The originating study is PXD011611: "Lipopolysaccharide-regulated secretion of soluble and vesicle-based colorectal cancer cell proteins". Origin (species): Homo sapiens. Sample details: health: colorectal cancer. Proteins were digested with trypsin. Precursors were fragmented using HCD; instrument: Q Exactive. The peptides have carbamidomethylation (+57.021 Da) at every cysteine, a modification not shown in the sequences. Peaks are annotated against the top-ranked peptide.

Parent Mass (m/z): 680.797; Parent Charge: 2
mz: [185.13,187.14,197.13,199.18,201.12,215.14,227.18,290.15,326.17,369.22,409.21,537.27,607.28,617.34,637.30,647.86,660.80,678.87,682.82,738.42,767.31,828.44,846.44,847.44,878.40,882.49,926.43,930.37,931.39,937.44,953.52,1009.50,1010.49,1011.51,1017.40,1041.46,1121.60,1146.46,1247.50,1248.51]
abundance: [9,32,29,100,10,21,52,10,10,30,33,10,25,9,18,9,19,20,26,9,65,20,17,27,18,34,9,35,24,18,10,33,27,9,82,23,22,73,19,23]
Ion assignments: 187.14: a2, 197.13: b2-H2O, 215.14: b2, 326.17: b3-H2O, 607.28: y4, 767.31: y5, 930.37: y6, 1017.40: y7, 1146.46: y8, 1247.50: y9, 1248.51: y9 M+1
Suggested sequence: LTESYCETW[+15.9949]R (0.70)
Neutral mass: 1359.579 Da